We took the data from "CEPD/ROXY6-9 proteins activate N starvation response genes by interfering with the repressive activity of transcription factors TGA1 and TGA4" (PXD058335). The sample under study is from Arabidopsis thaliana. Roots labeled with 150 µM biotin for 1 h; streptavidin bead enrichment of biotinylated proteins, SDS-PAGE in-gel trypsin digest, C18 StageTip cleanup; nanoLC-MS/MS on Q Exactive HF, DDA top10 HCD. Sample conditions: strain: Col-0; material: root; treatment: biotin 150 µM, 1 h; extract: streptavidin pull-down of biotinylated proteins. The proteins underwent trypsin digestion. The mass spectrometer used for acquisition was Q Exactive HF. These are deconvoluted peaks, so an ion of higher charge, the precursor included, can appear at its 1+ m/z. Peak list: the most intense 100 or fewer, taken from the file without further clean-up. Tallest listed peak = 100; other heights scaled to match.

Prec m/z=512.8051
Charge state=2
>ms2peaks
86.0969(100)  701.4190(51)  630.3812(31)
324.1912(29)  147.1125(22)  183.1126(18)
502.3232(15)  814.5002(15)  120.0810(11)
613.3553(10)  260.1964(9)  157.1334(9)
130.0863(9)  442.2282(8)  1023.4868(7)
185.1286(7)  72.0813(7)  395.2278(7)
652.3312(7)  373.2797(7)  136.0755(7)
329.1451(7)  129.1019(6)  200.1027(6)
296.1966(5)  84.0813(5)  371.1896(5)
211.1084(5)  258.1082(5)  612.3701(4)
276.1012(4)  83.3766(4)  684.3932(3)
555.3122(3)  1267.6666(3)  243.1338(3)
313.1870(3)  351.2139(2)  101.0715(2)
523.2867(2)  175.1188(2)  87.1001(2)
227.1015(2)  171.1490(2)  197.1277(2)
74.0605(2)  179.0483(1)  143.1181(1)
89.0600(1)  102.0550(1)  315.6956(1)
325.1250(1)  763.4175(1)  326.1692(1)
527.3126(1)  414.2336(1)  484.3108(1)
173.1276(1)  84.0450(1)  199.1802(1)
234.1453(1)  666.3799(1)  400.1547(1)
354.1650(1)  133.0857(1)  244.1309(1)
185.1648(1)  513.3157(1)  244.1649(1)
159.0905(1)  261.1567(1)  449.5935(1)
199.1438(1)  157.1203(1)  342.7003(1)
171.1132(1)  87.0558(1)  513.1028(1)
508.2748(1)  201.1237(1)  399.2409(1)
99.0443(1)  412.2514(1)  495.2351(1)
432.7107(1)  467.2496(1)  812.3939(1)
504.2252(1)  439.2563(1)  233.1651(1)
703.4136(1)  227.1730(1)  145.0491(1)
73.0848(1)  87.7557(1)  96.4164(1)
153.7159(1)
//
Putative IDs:
* [-17.0265]-QVLAQELIK (confidence 99%)
PTMs: cyclisation to pyroglutamate on the N-terminus | Molecular formula: C47H81N11O14 | Calculated mass: 1023.5964 Da | Share of listed intensity explained: 84% | Bond coverage: 7 of 8 | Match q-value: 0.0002 | From protein: Heat stress transcription factor A-8 (HSFA8, Q9S7U5) | Taxon: Arabidopsis thaliana
Peak annotations:
- 147.1125: y1
- 260.1964: y2
- 373.2797: y3
- 502.3232: y4
- 630.3812: y5
- 315.6956: y5++
- 701.4190: y6
- 351.2139: y6++
- 814.5002: y7
- 211.1084: b2
- 324.1912: b3
- 395.2278: b4
- 523.2867: b5
- 652.3312: b6
- 129.1019: y1-H2O
- 130.0863: y1-NH3
- 484.3108: y4-H2O
- 612.3701: y5-H2O
- 613.3553: y5-NH3
- 684.3932: y6-NH3
- 342.7003: y6-NH3++
- 399.2409: y7-NH3++
- 84.0450: a1
- 183.1126: a2
- 296.1966: a3
- 157.1334: internal LA-CO
- 185.1286: internal LA
- 199.1802: internal LI-CO
- 200.1027: internal AQ
- 227.1730: internal LI
- 243.1338: internal EL
- 258.1082: internal QE
- 313.1870: internal LAQ
- 329.1451: internal AQE
- 371.1896: internal QEL
- 442.2282: internal LAQE
- 72.0813: V immonium
- 84.0813: K-NH3 immonium
- 86.0969: L/I immonium
- 101.0715: Q immonium
- 102.0550: E immonium
- 73.0848: V immonium iso1
- 87.1001: L/I immonium iso1